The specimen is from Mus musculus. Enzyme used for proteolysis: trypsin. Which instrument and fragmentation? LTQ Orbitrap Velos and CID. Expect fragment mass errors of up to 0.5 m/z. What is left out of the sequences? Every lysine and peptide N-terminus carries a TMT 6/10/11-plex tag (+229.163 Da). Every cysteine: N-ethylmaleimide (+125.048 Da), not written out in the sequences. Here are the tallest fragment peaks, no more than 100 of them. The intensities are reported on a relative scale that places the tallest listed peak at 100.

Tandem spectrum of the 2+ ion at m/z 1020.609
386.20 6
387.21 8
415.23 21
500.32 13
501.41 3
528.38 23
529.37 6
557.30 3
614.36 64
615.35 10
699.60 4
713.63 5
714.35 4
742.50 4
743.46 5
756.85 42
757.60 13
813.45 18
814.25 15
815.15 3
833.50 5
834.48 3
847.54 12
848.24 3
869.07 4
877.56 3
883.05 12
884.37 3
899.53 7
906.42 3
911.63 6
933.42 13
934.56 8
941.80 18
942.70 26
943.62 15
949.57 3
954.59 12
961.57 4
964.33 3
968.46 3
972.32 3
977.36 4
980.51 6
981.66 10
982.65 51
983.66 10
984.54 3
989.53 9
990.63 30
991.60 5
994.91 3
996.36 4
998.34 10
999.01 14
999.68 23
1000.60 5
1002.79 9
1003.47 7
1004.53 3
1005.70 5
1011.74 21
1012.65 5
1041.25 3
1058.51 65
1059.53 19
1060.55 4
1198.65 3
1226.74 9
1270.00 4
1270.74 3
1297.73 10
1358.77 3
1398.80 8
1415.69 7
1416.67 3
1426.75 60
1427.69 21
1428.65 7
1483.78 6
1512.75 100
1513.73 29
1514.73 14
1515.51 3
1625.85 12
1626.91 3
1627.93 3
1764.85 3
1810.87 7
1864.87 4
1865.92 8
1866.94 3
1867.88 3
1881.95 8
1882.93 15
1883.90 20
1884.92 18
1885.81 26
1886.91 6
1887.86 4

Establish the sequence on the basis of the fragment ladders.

The precursor's neutral mass is 2039.203 Da, given m/z 1020.609 and charge 2+.

Here is the y series, read from the C-terminus and starting from water plus a proton (19.018):
y(n) 557.30: +538.28 = an unread stretch
y(n) 614.36: +57.06 = G
y(n) 743.46: +129.10 = E
y(n) 961.57: +218.11 = a mass that would fit A + F, or A + M(+15.99), or M + S
y(n) 1058.51: +96.94 = P
y(n) 1415.69: +357.18 = K(+229.16)
y(n) 1512.75: +97.06 = P
y(n) 1625.85: +113.10 = L/I
Gap between the last y ion and the whole peptide (MH+): 414.36 = a mass that would fit A + N, or G + Q, after taking off the terminal +229.16

We read the b series from the N-terminus, starting from a proton (1.007):
b2 415.23: +414.22 = a mass that would fit A + N, or G + Q, after taking off the terminal +229.16
b3 528.38: +113.15 = L/I
b5 982.65: +454.27 = a mass that would fit K(+229.16) + P
b7 1226.74: +244.09 = a mass that would fit D + E, or F + P, or L/I + M, or M(+15.99) + P
b8 1297.73: +70.99 = A
b9 1426.75: +129.02 = E
b10 1483.78: +57.03 = G
b(n) 1865.92: +382.14 = an unread stretch
MH+ - H2O - last b ion: 156.28 = R

b 1226.74 plus y 961.57 differs from the neutral mass plus two protons by 147.09 = F

Sequence with mass gaps: [414.22]LPKPFAEG[382.14]R. Any L could be I.

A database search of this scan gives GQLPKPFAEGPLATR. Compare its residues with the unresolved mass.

(tmt)-GQ weighs 414.243, for the gap of 414.22.
PLAT weighs 382.222, for the gap of 382.14.
Peptide mass: 2039.193 Da (calculated).

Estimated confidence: 0.99
Ion assignments: 557.30 y5 | 614.36 y6 | 743.46 y7 | 961.57 y9 | 1058.51 y10 | 1415.69 y11 | 1512.75 y12 | 756.85 y12^2 | 1625.85 y13 | 813.45 y13^2 | 877.56 y14^2 | 415.23 b2 | 528.38 b3 | 982.65 b5 | 1226.74 b7 | 1297.73 b8 | 1426.75 b9 | 1483.78 b10 | 847.54 b12^2 | 883.05 b13^2 | 1865.92 b14 | 387.21 a2 | 500.32 a3 | 954.59 a5 | 1011.74 prec-H2O^2 | 529.37 b3 13C | 615.35 y6 13C | 983.66 b5 13C | 1059.53 y10 13C | 1416.67 y11 13C | 1427.69 b9 13C | 1513.73 y12 13C | 1626.91 y13 13C | 1866.94 b14 13C